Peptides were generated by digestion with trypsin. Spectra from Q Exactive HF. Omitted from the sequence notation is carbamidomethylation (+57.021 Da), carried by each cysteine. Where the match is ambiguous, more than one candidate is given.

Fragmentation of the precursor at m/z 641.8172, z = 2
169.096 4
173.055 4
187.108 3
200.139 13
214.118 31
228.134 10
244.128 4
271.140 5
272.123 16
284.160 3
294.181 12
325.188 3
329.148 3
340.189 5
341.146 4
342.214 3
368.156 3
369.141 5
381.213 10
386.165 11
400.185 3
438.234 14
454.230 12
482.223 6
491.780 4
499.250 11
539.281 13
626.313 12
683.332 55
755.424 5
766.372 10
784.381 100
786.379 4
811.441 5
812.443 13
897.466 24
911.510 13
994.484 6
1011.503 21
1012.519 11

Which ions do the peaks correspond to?
173.055 -> b2 | 200.139 -> NL-CO internal | 214.118 -> VN internal | 228.134 -> NL internal | 244.128 -> a3 | 272.123 -> b3 | 294.181 -> y2 | 329.148 -> DVN internal | 368.156 -> b4-H2O | 369.141 -> b4-NH3 | 381.213 -> y3 | 386.165 -> b4 | 438.234 -> y4 | 482.223 -> b5-NH3 | 499.250 -> b5 | 539.281 -> y5 | 626.313 -> y6 | 683.332 -> y7 | 766.372 -> y8-H2O | 784.381 -> y8 | 897.466 -> y9 | 994.484 -> y10-NH3 | 1011.503 -> y10

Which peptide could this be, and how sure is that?
GDVNLTGSTGSFK
Est. probability: 99%

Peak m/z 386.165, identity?
That's b4 at m/z 386.165, in other words the first 4 residues (GDVN), charge 1+.

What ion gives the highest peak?
What appears at m/z 784.381 is y8, namely the last 8 residues (TGSTGSFK), charge 1+.

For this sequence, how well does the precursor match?
The m/z should be 641.8173 in theory, so the error is -0.2 ppm.